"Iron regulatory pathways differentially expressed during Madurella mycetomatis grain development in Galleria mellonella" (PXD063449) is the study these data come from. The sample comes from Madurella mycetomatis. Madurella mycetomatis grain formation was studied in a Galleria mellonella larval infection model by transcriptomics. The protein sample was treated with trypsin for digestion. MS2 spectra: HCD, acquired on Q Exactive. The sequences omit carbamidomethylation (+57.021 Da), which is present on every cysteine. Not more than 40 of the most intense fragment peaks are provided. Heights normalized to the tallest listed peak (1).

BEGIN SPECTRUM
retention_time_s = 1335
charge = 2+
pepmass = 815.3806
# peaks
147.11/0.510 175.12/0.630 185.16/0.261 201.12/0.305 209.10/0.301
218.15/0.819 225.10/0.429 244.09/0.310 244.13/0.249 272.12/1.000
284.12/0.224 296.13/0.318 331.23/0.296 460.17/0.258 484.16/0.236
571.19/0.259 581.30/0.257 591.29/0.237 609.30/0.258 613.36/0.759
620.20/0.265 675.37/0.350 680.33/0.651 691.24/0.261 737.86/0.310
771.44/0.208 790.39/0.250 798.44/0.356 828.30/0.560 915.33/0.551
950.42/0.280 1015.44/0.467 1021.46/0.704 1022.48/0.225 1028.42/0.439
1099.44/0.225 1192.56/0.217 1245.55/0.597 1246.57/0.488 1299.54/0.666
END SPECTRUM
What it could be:
  GDVISHACDTQDIAK (secure)
Modifications: only the fixed ones | Chemical formula: C66H108N20O26S | Calculated mass: 1628.7464 Da | Error: +0.1 ppm | Bond coverage: 9 of 14 | Source protein: Importin subunit beta-4 (MMYC01_200851, A0A175WGT3) | Observed mass: 1628.747 Da | Residues the ladder does not order: G1-V3, S5-H6, T10-D12
Marked peaks: 147.11 = y1+ +K, 218.15 = y2+ +A, 331.23 = y3+ +I, 675.37 = y6+ +TQD, 790.39 = y7+ +D, 950.42 = y8+ +C, 1021.46 = y9+ +A, 1245.55 = y11+ +SH, 272.12 = b3+ +GDV, 609.30 = b6+ +ISH, 680.33 = b7+ +A, 1299.54 = b12+, 201.12 = y2-NH3+, 591.29 = b6-H2O+, 244.13 = a3+, 581.30 = a6+, 209.10 = internal-HA, 225.10 = internal-SH, 244.09 = internal-QD, 296.13 = internal-SHA, 460.17 = internal-DTQD, 484.16 = internal-HACD